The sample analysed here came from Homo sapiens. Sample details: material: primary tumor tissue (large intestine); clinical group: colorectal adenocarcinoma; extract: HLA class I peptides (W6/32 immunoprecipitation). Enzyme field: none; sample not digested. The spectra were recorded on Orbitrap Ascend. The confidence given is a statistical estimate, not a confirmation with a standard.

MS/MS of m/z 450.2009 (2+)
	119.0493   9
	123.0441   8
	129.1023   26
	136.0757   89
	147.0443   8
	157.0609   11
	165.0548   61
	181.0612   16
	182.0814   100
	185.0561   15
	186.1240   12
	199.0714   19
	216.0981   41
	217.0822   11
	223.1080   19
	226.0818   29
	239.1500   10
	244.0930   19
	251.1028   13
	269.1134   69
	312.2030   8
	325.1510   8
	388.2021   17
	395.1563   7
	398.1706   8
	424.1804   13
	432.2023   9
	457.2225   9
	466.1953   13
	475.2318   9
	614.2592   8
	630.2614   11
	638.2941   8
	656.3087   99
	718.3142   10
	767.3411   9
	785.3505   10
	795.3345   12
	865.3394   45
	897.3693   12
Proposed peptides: {"NEGKAMSY": "near certain, 99%"}
Formula: C37H58N10O14S | Order not shown by the fragments: G3-M6
Assignments: 182.0814 = y1 | 269.1134 = y2 | 656.3087 = y6 | 785.3505 = y7 | 244.0930 = b2 | 718.3142 = b7 | 251.1028 = y2-H2O | 638.2941 = y6-H2O | 767.3411 = y7-H2O | 226.0818 = b2-H2O | 614.2592 = b6-NH3 | 216.0981 = a2 | 186.1240 = internal GK | 388.2021 = internal GKAM | 136.0757 = immonium Y